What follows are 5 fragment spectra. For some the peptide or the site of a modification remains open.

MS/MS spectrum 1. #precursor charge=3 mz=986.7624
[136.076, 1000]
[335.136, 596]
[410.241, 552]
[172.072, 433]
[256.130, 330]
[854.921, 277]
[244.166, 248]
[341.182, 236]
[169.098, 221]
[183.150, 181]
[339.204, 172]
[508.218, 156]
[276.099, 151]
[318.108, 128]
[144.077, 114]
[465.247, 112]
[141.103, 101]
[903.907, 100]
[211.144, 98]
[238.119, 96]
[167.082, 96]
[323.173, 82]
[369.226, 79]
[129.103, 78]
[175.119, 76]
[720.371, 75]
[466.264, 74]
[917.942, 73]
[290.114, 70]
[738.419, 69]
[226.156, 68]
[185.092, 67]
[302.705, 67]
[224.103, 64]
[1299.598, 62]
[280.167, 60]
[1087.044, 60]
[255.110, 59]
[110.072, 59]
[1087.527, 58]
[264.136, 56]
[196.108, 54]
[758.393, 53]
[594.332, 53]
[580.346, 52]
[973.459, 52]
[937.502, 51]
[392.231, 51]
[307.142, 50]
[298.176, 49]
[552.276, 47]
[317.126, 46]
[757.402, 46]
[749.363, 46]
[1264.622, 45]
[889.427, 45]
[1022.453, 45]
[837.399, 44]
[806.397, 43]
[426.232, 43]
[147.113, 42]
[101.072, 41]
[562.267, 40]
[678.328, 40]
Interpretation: NGYPAS(+79.97)PIQGSPPSYSSQSHSAGLPS(+79.97)PK (55%) / NGYPASPIQGS(+79.97)PPSYSSQSHSAGLPS(+79.97)PK (35%)
Fragment ions, taking the likeliest candidate:
[136.076, 1000] <imm(Y)>
[335.136, 596] <b3>
[410.241, 552] <y4-H3PO4>
[172.072, 433] <b2>
[256.130, 330] <none>
[854.921, 277] <y17-H3PO4(2+)>
[244.166, 248] <y2>
[341.182, 236] <none>
[169.098, 221] <int(PA)>
[183.150, 181] <int(PI-CO)>
[339.204, 172] <int(PIQ)>
[508.218, 156] <y4>
[276.099, 151] <none>
[318.108, 128] <b3-NH3>
[144.077, 114] <a2>
[465.247, 112] <none>
[141.103, 101] <int(PA-CO)>
[903.907, 100] <y17(2+)>
[211.144, 98] <int(PI)>
[238.119, 96] <none>
[167.082, 96] <int(SP-H2O)>
[323.173, 82] <none>
[369.226, 79] <none>
[129.103, 78] <y1-H2O>
[175.119, 76] <none>
[720.371, 75] <none>
[466.264, 74] <none>
[917.942, 73] <none>
[290.114, 70] <none>
[738.419, 69] <y8-H3PO4>
[226.156, 68] <y2-H2O>
[185.092, 67] <int(SP)>
[302.705, 67] <none>
[224.103, 64] <none>
[1299.598, 62] <none>
[280.167, 60] <none>
[1087.044, 60] <none>
[255.110, 59] <none>
[110.072, 59] <imm(H)>
[1087.527, 58] <none>
[264.136, 56] <none>
[196.108, 54] <none>
[758.393, 53] <none>
[594.332, 53] <none>
[580.346, 52] <y6-H3PO4>
[973.459, 52] <y9>
[937.502, 51] <none>
[392.231, 51] <none>
[307.142, 50] <a3>
[298.176, 49] <none>
[552.276, 47] <none>
[317.126, 46] <b3-H2O>
[757.402, 46] <none>
[749.363, 46] <y7>
[1264.622, 45] <y13-H3PO4>
[889.427, 45] <none>
[1022.453, 45] <none>
[837.399, 44] <none>
[806.397, 43] <y16-H3PO4(2+)>
[426.232, 43] <none>
[147.113, 42] <y1>
[101.072, 41] <imm(Q)>
[562.267, 40] <none>
[678.328, 40] <y6>

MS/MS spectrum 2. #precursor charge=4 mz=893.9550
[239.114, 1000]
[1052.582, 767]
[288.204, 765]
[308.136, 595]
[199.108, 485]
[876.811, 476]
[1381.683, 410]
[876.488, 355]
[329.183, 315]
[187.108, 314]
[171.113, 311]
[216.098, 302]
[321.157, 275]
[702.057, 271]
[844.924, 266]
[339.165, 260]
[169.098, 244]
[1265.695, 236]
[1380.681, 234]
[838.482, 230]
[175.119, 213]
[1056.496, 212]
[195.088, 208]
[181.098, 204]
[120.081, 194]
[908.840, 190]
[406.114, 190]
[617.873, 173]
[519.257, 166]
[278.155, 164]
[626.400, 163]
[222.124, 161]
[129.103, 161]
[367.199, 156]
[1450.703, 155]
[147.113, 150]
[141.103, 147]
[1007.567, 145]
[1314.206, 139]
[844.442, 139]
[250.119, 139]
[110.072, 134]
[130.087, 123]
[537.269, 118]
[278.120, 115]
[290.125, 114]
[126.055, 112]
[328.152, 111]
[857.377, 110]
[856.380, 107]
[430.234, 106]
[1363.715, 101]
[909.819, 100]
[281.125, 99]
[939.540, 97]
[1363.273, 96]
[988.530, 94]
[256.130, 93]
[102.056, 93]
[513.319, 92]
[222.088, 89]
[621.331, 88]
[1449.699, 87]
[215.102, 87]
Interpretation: DVPT(+79.97)PASTPPPTEVPETLVQSDNRPRPLVSPAK (45%) / DVPTPAST(+79.97)PPPTEVPETLVQSDNRPRPLVSPAK (30%) / DVPTPAS(+79.97)TPPPTEVPETLVQSDNRPRPLVSPAK (15%)
Fragment ions, taking the likeliest candidate:
[239.114, 1000] <none>
[1052.582, 767] <y19(2+)>
[288.204, 765] <none>
[308.136, 595] <none>
[199.108, 485] <none>
[876.811, 476] <none>
[1381.683, 410] <none>
[876.488, 355] <y24(3+)>
[329.183, 315] <none>
[187.108, 314] <a2>
[171.113, 311] <none>
[216.098, 302] <none>
[321.157, 275] <none>
[702.057, 271] <y19(3+)>
[844.924, 266] <none>
[339.165, 260] <none>
[169.098, 244] <none>
[1265.695, 236] <y23(2+)>
[1380.681, 234] <none>
[838.482, 230] <none>
[175.119, 213] <none>
[1056.496, 212] <none>
[195.088, 208] <none>
[181.098, 204] <none>
[120.081, 194] <none>
[908.840, 190] <y25(3+)>
[406.114, 190] <none>
[617.873, 173] <y11(2+)>
[519.257, 166] <none>
[278.155, 164] <none>
[626.400, 163] <none>
[222.124, 161] <none>
[129.103, 161] <y1-H2O>
[367.199, 156] <none>
[1450.703, 155] <none>
[147.113, 150] <y1>
[141.103, 147] <none>
[1007.567, 145] <none>
[1314.206, 139] <y24(2+)>
[844.442, 139] <none>
[250.119, 139] <none>
[110.072, 134] <none>
[130.087, 123] <y1-NH3>
[537.269, 118] <none>
[278.120, 115] <none>
[290.125, 114] <none>
[126.055, 112] <none>
[328.152, 111] <int(PTE)>
[857.377, 110] <none>
[856.380, 107] <none>
[430.234, 106] <none>
[1363.715, 101] <none>
[909.819, 100] <none>
[281.125, 99] <none>
[939.540, 97] <y17(2+)>
[1363.273, 96] <none>
[988.530, 94] <none>
[256.130, 93] <int(PAS)>
[102.056, 93] <imm(E)>
[513.319, 92] <none>
[222.088, 89] <none>
[621.331, 88] <none>
[1449.699, 87] <none>
[215.102, 87] <b2>

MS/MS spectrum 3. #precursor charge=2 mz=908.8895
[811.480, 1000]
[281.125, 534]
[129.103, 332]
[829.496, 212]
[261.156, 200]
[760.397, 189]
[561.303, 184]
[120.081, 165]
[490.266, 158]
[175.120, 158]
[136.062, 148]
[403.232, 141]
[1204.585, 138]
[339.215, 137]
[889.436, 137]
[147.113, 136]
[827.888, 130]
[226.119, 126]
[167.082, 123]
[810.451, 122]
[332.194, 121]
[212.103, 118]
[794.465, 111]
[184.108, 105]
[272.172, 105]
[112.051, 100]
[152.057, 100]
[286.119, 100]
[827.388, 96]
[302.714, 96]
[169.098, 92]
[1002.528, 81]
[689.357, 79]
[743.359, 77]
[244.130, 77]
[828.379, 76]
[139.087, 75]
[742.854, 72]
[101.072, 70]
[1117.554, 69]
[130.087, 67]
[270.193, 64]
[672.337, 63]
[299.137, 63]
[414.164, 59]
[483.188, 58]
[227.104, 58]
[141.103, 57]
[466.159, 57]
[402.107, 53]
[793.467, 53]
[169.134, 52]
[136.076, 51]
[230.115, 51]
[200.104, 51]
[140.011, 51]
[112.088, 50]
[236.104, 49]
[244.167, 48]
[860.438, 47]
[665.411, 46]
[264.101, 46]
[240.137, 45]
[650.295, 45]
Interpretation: FSS(+79.97)PNSDLEAQASAANK (95%)
Fragment ions:
[811.480, 1000] <none>
[281.125, 534] <int(PNS-H2O)>
[129.103, 332] <y1-H2O>
[829.496, 212] <none>
[261.156, 200] <y2>
[760.397, 189] <y8>
[561.303, 184] <y6>
[120.081, 165] <imm(F)>
[490.266, 158] <y5>
[175.120, 158] <none>
[136.062, 148] <none>
[403.232, 141] <y4>
[1204.585, 138] <y12>
[339.215, 137] <none>
[889.436, 137] <y9>
[147.113, 136] <y1>
[827.888, 130] <none>
[226.119, 126] <none>
[167.082, 123] <none>
[810.451, 122] <none>
[332.194, 121] <y3>
[212.103, 118] <int(ASA-H2O)>
[794.465, 111] <none>
[184.108, 105] <none>
[272.172, 105] <none>
[112.051, 100] <none>
[152.057, 100] <none>
[286.119, 100] <none>
[827.388, 96] <none>
[302.714, 96] <none>
[169.098, 92] <none>
[1002.528, 81] <y10>
[689.357, 79] <y7>
[743.359, 77] <y15-H3PO4(2+) isotope>
[244.130, 77] <y2-NH3>
[828.379, 76] <none>
[139.087, 75] <none>
[742.854, 72] <y15-H3PO4(2+)>
[101.072, 70] <imm(Q)>
[1117.554, 69] <y11>
[130.087, 67] <y1-NH3>
[270.193, 64] <none>
[672.337, 63] <y7-NH3>
[299.137, 63] <int(PNS)>
[414.164, 59] <int(PNSD)>
[483.188, 58] <none>
[227.104, 58] <none>
[141.103, 57] <none>
[466.159, 57] <none>
[402.107, 53] <b3>
[793.467, 53] <none>
[169.134, 52] <none>
[136.076, 51] <none>
[230.115, 51] <int(ASA)>
[200.104, 51] <none>
[140.011, 51] <none>
[112.088, 50] <none>
[236.104, 49] <none>
[244.167, 48] <none>
[860.438, 47] <none>
[665.411, 46] <none>
[264.101, 46] <none>
[240.137, 45] <none>
[650.295, 45] <none>

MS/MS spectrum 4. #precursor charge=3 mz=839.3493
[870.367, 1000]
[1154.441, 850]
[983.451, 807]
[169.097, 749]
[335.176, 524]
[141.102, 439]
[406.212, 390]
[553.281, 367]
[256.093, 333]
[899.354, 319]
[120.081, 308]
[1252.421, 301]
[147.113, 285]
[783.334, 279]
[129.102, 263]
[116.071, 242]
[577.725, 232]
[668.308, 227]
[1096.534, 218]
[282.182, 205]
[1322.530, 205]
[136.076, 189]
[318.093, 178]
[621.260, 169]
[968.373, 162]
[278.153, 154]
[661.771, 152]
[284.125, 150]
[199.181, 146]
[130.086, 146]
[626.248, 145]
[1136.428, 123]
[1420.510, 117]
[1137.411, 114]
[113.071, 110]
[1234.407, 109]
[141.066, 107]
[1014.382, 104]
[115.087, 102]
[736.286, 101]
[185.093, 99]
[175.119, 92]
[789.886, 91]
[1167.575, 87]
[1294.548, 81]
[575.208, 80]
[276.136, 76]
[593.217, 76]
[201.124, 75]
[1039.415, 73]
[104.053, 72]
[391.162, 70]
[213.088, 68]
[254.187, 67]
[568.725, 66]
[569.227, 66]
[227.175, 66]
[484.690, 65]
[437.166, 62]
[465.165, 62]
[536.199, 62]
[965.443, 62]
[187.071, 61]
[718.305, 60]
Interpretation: S(+79.97)ADYDRYDADPAILSDDFAGMK (99%)
Fragment ions:
[870.367, 1000] <y8>
[1154.441, 850] <b10-H3PO4>
[983.451, 807] <y9>
[169.097, 749] <int(PA)>
[335.176, 524] <y3>
[141.102, 439] <int(PA-CO)>
[406.212, 390] <y4>
[553.281, 367] <y5>
[256.093, 333] <b3-H3PO4>
[899.354, 319] <none>
[120.081, 308] <imm(F)>
[1252.421, 301] <b10>
[147.113, 285] <y1>
[783.334, 279] <y7>
[129.102, 263] <y1-H2O>
[116.071, 242] <none>
[577.725, 232] <b10-H3PO4(2+)>
[668.308, 227] <y6>
[1096.534, 218] <y10>
[282.182, 205] <int(PAI)>
[1322.530, 205] <b12-H3PO4>
[136.076, 189] <imm(Y)>
[318.093, 178] <int(SDD)>
[621.260, 169] <none>
[968.373, 162] <b8-H3PO4>
[278.153, 154] <y2>
[661.771, 152] <b12-H3PO4(2+)>
[284.125, 150] <int(ADP)>
[199.181, 146] <int(IL-CO)>
[130.086, 146] <y1-NH3>
[626.248, 145] <b11-H3PO4(2+)>
[1136.428, 123] <none>
[1420.510, 117] <b12>
[1137.411, 114] <none>
[113.071, 110] <none>
[1234.407, 109] <b10-H2O>
[141.066, 107] <b2-H3PO4>
[1014.382, 104] <none>
[115.087, 102] <none>
[736.286, 101] <none>
[185.093, 99] <int(DP-CO)>
[175.119, 92] <none>
[789.886, 91] <none>
[1167.575, 87] <y11>
[1294.548, 81] <none>
[575.208, 80] <none>
[276.136, 76] <int(FAG)>
[593.217, 76] <none>
[201.124, 75] <int(LS)>
[1039.415, 73] <b9-H3PO4>
[104.053, 72] <imm(M)>
[391.162, 70] <int(DFAG)>
[213.088, 68] <int(DP)>
[254.187, 67] <none>
[568.725, 66] <none>
[569.227, 66] <none>
[227.175, 66] <int(IL)>
[484.690, 65] <b8-H3PO4(2+)>
[437.166, 62] <none>
[465.165, 62] <int(ADYD)>
[536.199, 62] <none>
[965.443, 62] <y9-H2O>
[187.071, 61] <int(AD)>
[718.305, 60] <b13-H3PO4(2+)>

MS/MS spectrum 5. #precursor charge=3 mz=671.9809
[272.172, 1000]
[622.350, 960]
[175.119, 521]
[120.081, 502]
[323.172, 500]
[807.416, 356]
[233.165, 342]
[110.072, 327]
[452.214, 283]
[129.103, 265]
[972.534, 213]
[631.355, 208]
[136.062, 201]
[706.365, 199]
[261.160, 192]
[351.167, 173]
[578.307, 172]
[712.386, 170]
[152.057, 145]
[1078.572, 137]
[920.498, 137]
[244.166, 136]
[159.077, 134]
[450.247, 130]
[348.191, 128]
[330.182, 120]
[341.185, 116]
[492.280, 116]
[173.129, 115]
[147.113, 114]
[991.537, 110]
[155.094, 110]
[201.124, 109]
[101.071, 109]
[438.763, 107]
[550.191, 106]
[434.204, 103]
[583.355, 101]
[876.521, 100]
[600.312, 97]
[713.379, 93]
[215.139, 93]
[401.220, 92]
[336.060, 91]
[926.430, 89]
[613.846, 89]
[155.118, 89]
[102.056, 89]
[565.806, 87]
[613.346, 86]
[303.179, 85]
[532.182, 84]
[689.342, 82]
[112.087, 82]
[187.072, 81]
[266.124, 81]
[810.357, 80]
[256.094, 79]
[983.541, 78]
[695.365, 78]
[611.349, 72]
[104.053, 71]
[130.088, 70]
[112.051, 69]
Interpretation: (-17.03)-QGS(+79.97)LTGESLSALTQQFQR (75%) / (-17.03)-QGSLTGES(+79.97)LSALTQQFQR (15%) / (-17.03)-QGSLT(+79.97)GESLSALTQQFQR (10%)
Fragment ions, taking the likeliest candidate:
[272.172, 1000] <none>
[622.350, 960] <none>
[175.119, 521] <y1>
[120.081, 502] <imm(F)>
[323.172, 500] <none>
[807.416, 356] <y6>
[233.165, 342] <none>
[110.072, 327] <none>
[452.214, 283] <b5-H3PO4>
[129.103, 265] <none>
[972.534, 213] <none>
[631.355, 208] <none>
[136.062, 201] <none>
[706.365, 199] <y5>
[261.160, 192] <none>
[351.167, 173] <b4-H3PO4>
[578.307, 172] <y4>
[712.386, 170] <none>
[152.057, 145] <none>
[1078.572, 137] <y9>
[920.498, 137] <y7>
[244.166, 136] <none>
[159.077, 134] <none>
[450.247, 130] <y3>
[348.191, 128] <none>
[330.182, 120] <none>
[341.185, 116] <none>
[492.280, 116] <none>
[173.129, 115] <none>
[147.113, 114] <none>
[991.537, 110] <y8>
[155.094, 110] <none>
[201.124, 109] <none>
[101.071, 109] <imm(Q)>
[438.763, 107] <none>
[550.191, 106] <b5>
[434.204, 103] <none>
[583.355, 101] <none>
[876.521, 100] <none>
[600.312, 97] <none>
[713.379, 93] <none>
[215.139, 93] <none>
[401.220, 92] <none>
[336.060, 91] <b3>
[926.430, 89] <none>
[613.846, 89] <none>
[155.118, 89] <none>
[102.056, 89] <imm(E)>
[565.806, 87] <none>
[613.346, 86] <none>
[303.179, 85] <y2>
[532.182, 84] <b5-H2O>
[689.342, 82] <y5-NH3>
[112.087, 82] <imm(R-NH3)>
[187.072, 81] <none>
[266.124, 81] <none>
[810.357, 80] <none>
[256.094, 79] <none>
[983.541, 78] <none>
[695.365, 78] <y12-H2O(2+)>
[611.349, 72] <none>
[104.053, 71] <none>
[130.088, 70] <none>
[112.051, 69] <none>

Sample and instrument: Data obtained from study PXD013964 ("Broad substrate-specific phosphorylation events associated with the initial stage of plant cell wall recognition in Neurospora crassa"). The specimen is from Neurospora crassa. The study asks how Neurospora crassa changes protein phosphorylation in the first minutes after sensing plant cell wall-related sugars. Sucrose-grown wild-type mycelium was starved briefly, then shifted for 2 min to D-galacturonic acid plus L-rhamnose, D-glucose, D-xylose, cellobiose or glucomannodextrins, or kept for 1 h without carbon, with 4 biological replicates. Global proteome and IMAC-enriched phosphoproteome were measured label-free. The peptides come from proteins digested with trypsin. Source instrument: Q Exactive.